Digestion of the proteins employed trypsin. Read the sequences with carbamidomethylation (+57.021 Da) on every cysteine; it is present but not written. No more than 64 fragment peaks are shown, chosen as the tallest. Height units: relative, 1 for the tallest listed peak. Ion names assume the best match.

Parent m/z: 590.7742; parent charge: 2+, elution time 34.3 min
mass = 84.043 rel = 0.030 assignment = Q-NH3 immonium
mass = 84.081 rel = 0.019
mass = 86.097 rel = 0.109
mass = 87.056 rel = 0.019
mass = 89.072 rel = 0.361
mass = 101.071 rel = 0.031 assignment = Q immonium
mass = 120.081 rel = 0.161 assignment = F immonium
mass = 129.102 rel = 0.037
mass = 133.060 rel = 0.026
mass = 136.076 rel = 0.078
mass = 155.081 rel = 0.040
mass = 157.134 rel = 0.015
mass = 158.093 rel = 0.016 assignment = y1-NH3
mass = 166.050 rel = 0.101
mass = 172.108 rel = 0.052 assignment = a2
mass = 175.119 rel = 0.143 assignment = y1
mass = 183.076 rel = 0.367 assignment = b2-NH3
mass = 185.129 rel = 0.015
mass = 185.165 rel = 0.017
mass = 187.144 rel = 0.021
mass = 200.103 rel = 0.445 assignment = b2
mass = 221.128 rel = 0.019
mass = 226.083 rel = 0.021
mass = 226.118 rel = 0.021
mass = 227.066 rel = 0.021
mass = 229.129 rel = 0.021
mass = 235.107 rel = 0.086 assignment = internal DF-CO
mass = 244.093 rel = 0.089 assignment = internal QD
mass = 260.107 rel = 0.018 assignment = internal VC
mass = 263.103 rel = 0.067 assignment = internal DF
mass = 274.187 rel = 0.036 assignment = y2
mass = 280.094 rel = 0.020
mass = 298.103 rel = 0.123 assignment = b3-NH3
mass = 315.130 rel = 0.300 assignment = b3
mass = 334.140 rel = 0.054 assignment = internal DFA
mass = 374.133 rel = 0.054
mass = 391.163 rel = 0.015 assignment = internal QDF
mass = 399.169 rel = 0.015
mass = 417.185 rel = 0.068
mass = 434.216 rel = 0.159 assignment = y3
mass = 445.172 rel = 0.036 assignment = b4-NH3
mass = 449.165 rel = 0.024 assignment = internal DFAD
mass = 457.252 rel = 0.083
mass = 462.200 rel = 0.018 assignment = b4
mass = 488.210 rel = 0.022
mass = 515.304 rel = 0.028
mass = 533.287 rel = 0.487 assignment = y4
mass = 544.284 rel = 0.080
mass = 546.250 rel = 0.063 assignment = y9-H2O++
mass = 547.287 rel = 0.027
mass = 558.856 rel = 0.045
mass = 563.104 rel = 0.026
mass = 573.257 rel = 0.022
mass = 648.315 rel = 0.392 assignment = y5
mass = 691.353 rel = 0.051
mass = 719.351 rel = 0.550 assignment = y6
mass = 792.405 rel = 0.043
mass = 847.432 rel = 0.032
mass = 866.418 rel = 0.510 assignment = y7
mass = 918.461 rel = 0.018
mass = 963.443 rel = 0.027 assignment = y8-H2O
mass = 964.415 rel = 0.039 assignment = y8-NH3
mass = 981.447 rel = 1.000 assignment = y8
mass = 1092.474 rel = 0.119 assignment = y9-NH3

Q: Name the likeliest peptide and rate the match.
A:
- AQDFADVCVR, 99%

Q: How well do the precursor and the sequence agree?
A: Error in ppm: -0.3 (calculated m/z 590.7744).

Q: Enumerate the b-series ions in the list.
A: b2, b3 and b4.

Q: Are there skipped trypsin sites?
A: Count: 0.